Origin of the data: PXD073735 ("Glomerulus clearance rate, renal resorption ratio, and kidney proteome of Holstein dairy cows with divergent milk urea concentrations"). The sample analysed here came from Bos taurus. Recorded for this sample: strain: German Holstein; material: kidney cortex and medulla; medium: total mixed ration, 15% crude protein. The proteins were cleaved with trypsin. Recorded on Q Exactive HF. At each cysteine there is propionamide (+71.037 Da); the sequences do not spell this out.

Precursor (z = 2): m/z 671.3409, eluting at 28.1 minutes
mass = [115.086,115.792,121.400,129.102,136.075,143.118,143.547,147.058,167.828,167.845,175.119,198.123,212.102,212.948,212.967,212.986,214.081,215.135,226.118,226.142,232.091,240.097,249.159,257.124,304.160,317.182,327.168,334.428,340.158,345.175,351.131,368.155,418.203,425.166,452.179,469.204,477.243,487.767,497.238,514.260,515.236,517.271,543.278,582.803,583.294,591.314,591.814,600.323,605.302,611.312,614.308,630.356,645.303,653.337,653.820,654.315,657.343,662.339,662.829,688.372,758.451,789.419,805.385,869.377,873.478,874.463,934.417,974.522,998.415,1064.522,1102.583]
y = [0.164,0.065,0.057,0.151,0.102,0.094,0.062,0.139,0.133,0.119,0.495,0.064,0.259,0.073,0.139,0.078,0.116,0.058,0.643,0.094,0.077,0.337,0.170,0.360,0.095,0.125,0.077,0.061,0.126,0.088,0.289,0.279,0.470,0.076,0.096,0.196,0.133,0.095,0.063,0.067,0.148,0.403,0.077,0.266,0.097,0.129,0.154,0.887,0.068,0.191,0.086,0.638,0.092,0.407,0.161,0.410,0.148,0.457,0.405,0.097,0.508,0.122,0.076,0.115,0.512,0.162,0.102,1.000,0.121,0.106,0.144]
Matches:
  [Formyl]-NPQTDKLVNER: 90%
Modifications: formylation on the N-terminus
Elemental formula: C55H92N18O21
Precursor mass error: -0.9 ppm
Explained intensity: 61%
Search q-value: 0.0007
Measured neutral mass: 1340.667 Da
Residues the ladder does not order: none
What each peak is:
m/z 974.522: y8
m/z 600.323: y10++
m/z 226.118: internal-PQ
m/z 630.356: y5
m/z 873.478: y7
m/z 758.451: y6
m/z 175.119: y1
m/z 418.203: y3
m/z 662.339: precursor-H2O++
m/z 662.829: precursor-NH3++
m/z 517.271: y4
m/z 240.097: b2
m/z 351.131: b3-NH3
m/z 368.155: b3
m/z 212.102: a2
m/z 469.204: b4
m/z 591.814: y10-NH3++
m/z 1102.583: y9
m/z 591.314: y10-H2O++
m/z 340.158: a3
m/z 452.179: b4-NH3
m/z 304.160: y2
m/z 487.767: y8++
m/z 345.175: internal-TDK
m/z 543.278: y9-NH3++
m/z 327.168: internal-PQT
m/z 198.123: internal-PQ-CO